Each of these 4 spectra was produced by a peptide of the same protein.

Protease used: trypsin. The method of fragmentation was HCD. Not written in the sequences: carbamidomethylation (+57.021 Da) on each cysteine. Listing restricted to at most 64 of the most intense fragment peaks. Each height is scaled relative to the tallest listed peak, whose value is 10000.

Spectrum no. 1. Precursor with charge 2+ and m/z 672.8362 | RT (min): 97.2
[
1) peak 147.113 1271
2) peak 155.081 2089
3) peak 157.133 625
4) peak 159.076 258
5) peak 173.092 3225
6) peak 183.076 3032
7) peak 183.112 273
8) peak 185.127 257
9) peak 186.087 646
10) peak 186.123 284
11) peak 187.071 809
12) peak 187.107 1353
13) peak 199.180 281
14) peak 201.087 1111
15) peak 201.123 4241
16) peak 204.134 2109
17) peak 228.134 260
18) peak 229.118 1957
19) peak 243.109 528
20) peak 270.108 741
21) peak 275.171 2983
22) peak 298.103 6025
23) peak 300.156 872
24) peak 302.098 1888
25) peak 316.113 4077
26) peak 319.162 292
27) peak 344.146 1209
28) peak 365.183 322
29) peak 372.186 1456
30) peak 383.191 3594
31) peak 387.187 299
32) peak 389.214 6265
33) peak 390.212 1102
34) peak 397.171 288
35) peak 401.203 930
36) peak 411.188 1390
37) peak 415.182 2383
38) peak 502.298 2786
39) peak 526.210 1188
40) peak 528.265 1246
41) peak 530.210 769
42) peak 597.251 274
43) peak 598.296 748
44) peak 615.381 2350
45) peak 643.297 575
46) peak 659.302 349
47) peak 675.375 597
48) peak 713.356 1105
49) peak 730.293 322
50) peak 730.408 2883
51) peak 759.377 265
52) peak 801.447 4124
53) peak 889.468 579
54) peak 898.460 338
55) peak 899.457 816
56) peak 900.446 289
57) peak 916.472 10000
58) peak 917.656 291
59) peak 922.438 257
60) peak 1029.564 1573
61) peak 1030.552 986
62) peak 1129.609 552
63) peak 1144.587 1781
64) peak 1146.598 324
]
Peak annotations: y1 147.113 | y2 204.134 | y3 275.171 | y4 389.214 | y5 502.298 | y6 615.381 | y7 730.408 | y8 801.447 | y9 916.472 | y10 1029.564 | y11 1144.587 | b2 201.087 | b3 316.113 | b7 730.293 | y2-18 186.123 | y2-17 187.107 | y4-17 372.186 | y9-18 898.460 | b2-18 183.076 | b3-18 298.103 | b4-18 411.188 | b5-18 526.210 | b6-18 597.251 | a2 173.092 | internal-AD-28 159.076 | internal-NA 186.087 | internal-AD 187.071 | internal-DI-28 201.123 | internal-IN 228.134 | internal-DI 229.118 | internal-NAG 243.109 | internal-ADI 300.156 | internal-DAD 302.098 | internal-DID 344.146 | internal-ADID 415.182
Best candidate: EADIDADLINAGK - 0.99

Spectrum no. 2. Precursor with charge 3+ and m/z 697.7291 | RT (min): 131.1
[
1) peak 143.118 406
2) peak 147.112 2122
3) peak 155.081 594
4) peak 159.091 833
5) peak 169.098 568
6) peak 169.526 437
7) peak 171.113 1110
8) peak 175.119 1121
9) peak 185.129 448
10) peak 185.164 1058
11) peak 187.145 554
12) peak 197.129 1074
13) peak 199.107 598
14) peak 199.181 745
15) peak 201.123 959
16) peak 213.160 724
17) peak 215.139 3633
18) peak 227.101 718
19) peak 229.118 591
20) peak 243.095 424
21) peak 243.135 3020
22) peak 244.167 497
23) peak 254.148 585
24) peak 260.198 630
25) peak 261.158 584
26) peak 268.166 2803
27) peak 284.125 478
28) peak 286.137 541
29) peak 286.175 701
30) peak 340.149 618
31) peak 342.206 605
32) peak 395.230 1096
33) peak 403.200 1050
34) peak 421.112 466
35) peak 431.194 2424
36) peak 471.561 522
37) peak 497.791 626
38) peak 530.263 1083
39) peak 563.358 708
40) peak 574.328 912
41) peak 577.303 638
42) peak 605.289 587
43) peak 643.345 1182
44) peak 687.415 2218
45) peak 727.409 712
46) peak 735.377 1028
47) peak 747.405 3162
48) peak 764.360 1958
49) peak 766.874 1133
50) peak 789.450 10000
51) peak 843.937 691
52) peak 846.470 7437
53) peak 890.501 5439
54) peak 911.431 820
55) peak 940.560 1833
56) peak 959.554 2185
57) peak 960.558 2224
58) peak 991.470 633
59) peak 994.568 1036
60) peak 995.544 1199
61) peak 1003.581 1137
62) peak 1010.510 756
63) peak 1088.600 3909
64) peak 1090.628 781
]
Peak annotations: y1 147.112 | y2 260.198 | y5 563.358 | y7 789.450 | y7^2+ 395.230 | y8 890.501 | y9 1003.581 | b7 747.405 | b8 846.470 | b9 959.554 | b10 1088.600 | b12-17^2+ 643.345 | internal-TP-28 171.113 | internal-IV-28 185.164 | internal-IT-28 187.145 | internal-IT-18 197.129 | internal-TP 199.107 | internal-IV 213.160 | internal-IT 215.139 | internal-PE 227.101 | internal-IE 243.135 | internal-PEG 284.125 | internal-VIE 342.206 | internal-PEGF 431.194 | internal-PEGFV 530.263 | b9 M+1 960.558
Best candidate: KIVSDFGVIEITPEGFVLK - 0.99

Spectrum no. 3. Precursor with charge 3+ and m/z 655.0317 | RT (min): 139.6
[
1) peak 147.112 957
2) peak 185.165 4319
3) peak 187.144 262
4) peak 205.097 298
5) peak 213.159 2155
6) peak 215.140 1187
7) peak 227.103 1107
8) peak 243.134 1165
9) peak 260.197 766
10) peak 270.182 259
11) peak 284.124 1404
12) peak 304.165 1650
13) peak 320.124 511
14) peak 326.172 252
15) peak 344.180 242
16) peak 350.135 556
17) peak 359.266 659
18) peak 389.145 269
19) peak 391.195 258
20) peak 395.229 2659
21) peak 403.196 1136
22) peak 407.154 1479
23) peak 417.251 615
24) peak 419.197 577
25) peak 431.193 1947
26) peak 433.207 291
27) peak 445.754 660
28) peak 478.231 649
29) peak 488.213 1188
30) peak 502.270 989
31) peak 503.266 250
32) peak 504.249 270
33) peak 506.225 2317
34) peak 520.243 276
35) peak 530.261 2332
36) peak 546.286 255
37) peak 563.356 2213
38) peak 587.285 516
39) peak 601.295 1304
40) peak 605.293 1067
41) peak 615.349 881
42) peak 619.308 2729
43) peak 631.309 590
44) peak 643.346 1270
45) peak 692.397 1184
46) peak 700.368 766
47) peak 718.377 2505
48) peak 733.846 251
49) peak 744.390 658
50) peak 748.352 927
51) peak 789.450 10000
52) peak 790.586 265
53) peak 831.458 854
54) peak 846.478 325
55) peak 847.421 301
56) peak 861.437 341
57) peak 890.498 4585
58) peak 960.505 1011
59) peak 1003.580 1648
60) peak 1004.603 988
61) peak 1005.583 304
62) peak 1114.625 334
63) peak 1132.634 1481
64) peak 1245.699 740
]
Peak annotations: y1 147.112 | y2 260.197 | y3 359.266 | y5 563.356 | y6 692.397 | y7 789.450 | y7^2+ 395.229 | y8 890.498 | y8^2+ 445.754 | y9 1003.580 | y10 1132.634 | y11 1245.699 | b2 213.159 | b6 619.308 | b7 718.377 | b8 831.458 | b9 960.505 | y10-18 1114.625 | b6-18 601.295 | b7-18 700.368 | a2 185.165 | internal-IT-28 187.144 | internal-FG 205.097 | internal-IT 215.140 | internal-PE 227.103 | internal-IE 243.134 | internal-GVI 270.182 | internal-PEG 284.124 | internal-FGV 304.165 | internal-DFG 320.124 | internal-EIT-18 326.172 | internal-EIT 344.180 | internal-SDF 350.135 | internal-SDFG 407.154 | internal-FGVI 417.251 | internal-PEGF 431.193 | internal-EGFV 433.207 | internal-PEGFV 530.261 | internal-PEGFVL 643.346
Best candidate: IVSDFGVIEITPEGFVLK - 0.99

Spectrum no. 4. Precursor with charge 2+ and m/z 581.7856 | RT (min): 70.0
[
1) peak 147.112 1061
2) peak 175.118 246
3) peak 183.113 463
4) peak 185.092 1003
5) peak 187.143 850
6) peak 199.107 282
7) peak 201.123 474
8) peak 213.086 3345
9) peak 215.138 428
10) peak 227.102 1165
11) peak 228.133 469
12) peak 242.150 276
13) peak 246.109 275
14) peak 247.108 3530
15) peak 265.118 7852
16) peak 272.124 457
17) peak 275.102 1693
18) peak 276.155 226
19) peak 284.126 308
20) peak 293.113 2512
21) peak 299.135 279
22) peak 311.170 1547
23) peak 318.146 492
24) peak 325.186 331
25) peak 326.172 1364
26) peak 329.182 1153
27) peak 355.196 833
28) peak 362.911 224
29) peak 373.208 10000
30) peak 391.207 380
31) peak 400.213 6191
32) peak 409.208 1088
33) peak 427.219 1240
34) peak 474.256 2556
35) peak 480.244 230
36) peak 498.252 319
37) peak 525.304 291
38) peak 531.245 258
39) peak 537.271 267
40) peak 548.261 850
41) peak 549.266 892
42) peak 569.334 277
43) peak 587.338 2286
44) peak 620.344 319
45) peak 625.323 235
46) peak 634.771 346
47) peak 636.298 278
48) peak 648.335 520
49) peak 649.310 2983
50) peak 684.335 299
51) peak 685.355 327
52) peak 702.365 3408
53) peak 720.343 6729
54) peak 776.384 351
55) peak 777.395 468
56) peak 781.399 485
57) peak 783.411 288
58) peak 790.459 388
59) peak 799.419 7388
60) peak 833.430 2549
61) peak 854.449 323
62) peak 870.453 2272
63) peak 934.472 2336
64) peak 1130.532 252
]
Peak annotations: y1 147.112 | y2 276.155 | y3 373.208 | y4 474.256 | y5 587.338 | y6 702.365 | y7 799.419 | y7^2+ 400.213 | y8 870.453 | b2 293.113 | y3-18 355.196 | y5-18 569.334 | y7-18 781.399 | y7-18^2+ 391.207 | y8-17^2+ 427.219 | b2-18 275.102 | a2 265.118 | internal-PD-28 185.092 | internal-LT-28 187.143 | internal-TP 199.107 | internal-PD 213.086 | internal-LT 215.138 | internal-PE 227.102 | internal-APD 284.126 | internal-PDL 326.172
Best candidate: EYAPDLTPEK - 0.99

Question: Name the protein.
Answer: Succinyl-CoA--3-ketoacid-CoA transferase (B9G79_08660, A0A1Z3N896, Bdellovibrio bacteriovorus).

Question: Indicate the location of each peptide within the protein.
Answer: EADIDADLINAGK (59-71), KIVSDFGVIEITPEGFVLK (170-188), IVSDFGVIEITPEGFVLK (171-188), EYAPDLTPEK (189-198).

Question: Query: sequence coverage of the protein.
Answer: covered=42; length=218 residues; coverage=19%